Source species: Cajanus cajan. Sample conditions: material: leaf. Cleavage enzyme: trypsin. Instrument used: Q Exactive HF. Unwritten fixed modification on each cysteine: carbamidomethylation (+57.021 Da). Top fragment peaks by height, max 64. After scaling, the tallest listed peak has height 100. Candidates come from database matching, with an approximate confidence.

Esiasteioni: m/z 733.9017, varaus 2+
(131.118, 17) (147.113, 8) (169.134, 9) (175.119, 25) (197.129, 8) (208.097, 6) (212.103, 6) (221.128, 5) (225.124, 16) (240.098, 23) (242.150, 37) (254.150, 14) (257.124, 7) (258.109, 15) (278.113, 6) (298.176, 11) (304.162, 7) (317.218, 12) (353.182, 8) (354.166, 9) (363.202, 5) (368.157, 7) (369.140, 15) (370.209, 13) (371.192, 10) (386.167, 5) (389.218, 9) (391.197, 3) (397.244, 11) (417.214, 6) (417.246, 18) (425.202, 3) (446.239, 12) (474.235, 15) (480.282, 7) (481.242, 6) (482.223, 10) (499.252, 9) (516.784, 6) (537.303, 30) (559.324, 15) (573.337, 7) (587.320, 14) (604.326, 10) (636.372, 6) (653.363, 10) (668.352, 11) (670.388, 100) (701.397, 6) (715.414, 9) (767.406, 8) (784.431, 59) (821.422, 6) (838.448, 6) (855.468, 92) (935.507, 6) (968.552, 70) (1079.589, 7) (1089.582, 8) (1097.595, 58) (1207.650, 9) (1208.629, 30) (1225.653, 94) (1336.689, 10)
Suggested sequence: IQQELANPGVLER - 99%
Modifications: none | Molecular formula: C63H107N19O21 | Monoisotopic mass: 1465.7889 Da | Share of listed intensity explained: 74% | Cleavages seen: 10 of 12 | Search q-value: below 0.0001 | Protein match: Glutathione synthetase (KK1_010506, A0A151TW22) | Order not fixed by the main ion series: I1-Q2, G9-V10
Labelled peaks: y1+ 175.119, y2+ 304.162, y3+ 417.246, y5+ 573.337, y6+ 670.388, y7+ 784.431, y8+ 855.468, y9+ 968.552, y10+ 1097.595, y11+ 1225.653, b2+ 242.150, b3+ 370.209, b4+ 499.252, y6-NH3+ 653.363, y7-NH3+ 767.406, y8-NH3+ 838.448, y10-H2O+ 1079.589, y11-H2O+ 1207.650, y11-NH3+ 1208.629, y11-H2O++ 604.326, y12-NH3+ 1336.689, y12-H2O++ 668.352, b2-NH3+ 225.124, b3-NH3+ 353.182, b4-H2O+ 481.242, b4-NH3+ 482.223, internal NP 212.103, internal QE-H2O 240.098, internal PGV 254.150, internal QQ 257.124, internal QE 258.109, internal QQE-H2O 368.157, internal QEL 371.192, internal QQE 386.167